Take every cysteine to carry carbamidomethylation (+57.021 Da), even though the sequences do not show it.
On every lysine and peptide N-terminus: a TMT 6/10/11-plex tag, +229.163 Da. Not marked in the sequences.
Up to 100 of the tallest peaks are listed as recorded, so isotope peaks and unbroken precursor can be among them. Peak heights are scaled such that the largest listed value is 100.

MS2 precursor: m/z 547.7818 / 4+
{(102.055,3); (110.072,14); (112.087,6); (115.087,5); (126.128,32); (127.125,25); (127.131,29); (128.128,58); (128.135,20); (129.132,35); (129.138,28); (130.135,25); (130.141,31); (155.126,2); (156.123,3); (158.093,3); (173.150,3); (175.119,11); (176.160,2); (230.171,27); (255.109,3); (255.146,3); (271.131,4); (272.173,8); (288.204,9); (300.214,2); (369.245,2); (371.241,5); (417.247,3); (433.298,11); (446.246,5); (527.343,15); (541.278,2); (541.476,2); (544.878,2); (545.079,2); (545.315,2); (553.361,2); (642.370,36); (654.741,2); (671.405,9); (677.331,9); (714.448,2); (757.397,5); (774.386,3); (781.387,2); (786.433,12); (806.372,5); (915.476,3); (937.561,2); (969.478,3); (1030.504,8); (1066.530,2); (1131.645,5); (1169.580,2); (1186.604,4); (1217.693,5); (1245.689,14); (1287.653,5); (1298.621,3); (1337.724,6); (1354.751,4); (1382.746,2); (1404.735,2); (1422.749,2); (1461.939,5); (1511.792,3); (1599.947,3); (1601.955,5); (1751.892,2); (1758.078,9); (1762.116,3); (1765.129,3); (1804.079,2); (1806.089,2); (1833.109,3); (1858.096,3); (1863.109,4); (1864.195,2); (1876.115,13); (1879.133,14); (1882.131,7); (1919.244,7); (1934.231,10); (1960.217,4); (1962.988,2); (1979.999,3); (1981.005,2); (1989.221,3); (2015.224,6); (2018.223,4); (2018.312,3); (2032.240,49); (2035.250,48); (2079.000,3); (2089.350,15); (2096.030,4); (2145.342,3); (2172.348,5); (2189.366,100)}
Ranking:
#1 SEVNDKNHEMEEIR	highly likely, 90%
Mods: only the fixed ones
Precursor mass error: -0.7 ppm
Explained intensity: 43%
Bond coverage: 10 of 13
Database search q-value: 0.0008
Protein match: Structural maintenance of chromosomes protein 1A (SMC1A, Q14683)
Residues: 882-895
Organism: Homo sapiens
Stretches of unproven order: S1-E2, N4-D5, M10-E11
Interpreted peaks: 128.128 reporter ion, 129.132 reporter ion, 126.128 reporter ion, 130.141 reporter ion, 127.131 reporter ion, 129.138 reporter ion, 230.171 tag ion, 130.135 reporter ion, 127.125 reporter ion, 128.135 reporter ion, 1245.689 b_7, 110.072 H immonium, 175.119 y_1, 288.204 y_2, 677.331 y_5, 112.087 R-NH3 immonium, 1217.693 a_7, 1131.645 b_6, 806.372 y_6, 446.246 b_2, 1354.751 a_8, 102.055 E immonium, 417.247 y_3, 158.093 y_1-NH3, 1511.792 b_9, 774.386 b_5, 545.315 b_3, 1382.746 b_8

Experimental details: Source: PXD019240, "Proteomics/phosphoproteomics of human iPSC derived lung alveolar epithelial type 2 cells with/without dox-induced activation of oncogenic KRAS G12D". Source species: Homo sapiens. Recorded for this sample: strain: iPSC line with NKX2-1 GFP and SFTPC tdTomato reporters; material: iPSC-derived alveolar epithelial type 2 cells; genotype: doxycycline-inducible KRAS G12D in AAVS1; extract: whole proteome; tmt mix: doxycycline vs vehicle. Digestion protease: trypsin. Instrument used: Q Exactive HF-X. Fragments with a clear isotope pattern were recalculated as singly charged ions.